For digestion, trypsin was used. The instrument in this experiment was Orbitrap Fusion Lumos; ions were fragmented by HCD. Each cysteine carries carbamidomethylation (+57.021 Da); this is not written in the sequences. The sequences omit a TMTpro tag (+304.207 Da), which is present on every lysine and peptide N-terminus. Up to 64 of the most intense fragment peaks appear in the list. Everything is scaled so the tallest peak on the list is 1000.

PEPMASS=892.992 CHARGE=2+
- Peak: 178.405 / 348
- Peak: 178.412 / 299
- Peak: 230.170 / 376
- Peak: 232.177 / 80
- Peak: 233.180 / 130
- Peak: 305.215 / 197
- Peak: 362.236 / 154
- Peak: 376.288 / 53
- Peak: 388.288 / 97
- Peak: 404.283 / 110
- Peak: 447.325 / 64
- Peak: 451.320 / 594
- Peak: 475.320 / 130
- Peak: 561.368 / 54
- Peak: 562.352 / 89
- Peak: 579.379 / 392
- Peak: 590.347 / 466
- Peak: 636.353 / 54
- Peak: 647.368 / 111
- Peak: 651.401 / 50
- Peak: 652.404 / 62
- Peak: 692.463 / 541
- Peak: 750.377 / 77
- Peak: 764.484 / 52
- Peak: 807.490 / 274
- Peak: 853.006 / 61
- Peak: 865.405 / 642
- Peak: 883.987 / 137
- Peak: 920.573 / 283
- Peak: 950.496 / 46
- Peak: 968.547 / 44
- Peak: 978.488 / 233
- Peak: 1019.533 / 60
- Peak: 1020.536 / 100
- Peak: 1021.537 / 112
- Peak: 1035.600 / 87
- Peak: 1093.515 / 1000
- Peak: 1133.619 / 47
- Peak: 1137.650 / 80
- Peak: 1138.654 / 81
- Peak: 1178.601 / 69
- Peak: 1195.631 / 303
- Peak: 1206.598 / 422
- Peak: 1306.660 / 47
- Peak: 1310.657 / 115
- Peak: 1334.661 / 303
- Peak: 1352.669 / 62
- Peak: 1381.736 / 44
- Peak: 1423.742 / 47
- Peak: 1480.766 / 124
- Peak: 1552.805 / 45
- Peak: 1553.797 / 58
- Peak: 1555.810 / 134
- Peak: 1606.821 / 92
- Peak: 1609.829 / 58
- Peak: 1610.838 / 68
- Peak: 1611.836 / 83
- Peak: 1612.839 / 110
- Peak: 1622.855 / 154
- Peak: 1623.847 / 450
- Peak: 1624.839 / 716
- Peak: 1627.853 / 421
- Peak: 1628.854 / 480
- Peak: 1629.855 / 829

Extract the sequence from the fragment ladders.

The 2+ precursor ion, m/z 892.992, has neutral mass 1783.969 Da.

With water plus a proton (19.018) as the starting point, the y ladder from the C-terminus reads:
y1 451.320: +432.302 = K(+304.21)
y2 579.379: +128.059 = Q
y3 692.463: +113.084 = L/I
y4 807.490: +115.027 = D
y5 920.573: +113.083 = L/I
y6 1035.600: +115.027 = D
y7 1195.631: +160.031 = C(+57.02)
y8 1310.657: +115.026 = D
y9 1423.742: +113.085 = L/I
From the last y ion to the whole peptide (MH+): 361.23 = G with the terminal +304.21

The b series goes from the N-terminus, and its starting value is a proton (1.007):
b1 362.236: +361.229 = G with the terminal +304.21
b2 475.320: +113.084 = L/I
b3 590.347: +115.027 = D
b4 750.377: +160.030 = C(+57.02)
b5 865.405: +115.028 = D
b6 978.488: +113.083 = L/I
b7 1093.515: +115.027 = D
b8 1206.598: +113.083 = L/I
b9 1334.661: +128.063 = Q
The gap from the last b ion to the whole peptide (MH+, less water) is 432.31, which corresponds to K(+304.21)

For the matched peptide, GLDCDIDIQK, the calculated mass is 1783.964 Da. Telling L from I takes more than these masses.

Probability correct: 99%
Labelled peaks:
* 1093.515 = b7
* 865.405 = b5
* 451.320 = y1
* 692.463 = y3
* 590.347 = b3
* 1206.598 = b8
* 579.379 = y2
* 1334.661 = b9
* 1195.631 = y7
* 920.573 = y5
* 807.490 = y4
* 978.488 = b6
* 305.215 = cleaved tag
* 362.236 = b1
* 883.987 = precursor-H2O²⁺
* 475.320 = b2
* 1310.657 = y8
* 562.352 = a3
* 1035.600 = y6
* 750.377 = b4
* 1178.601 = y7-NH3
* 447.325 = a2
* 561.368 = y2-H2O
* 1306.660 = a9
* 1423.742 = y9
* 950.496 = a6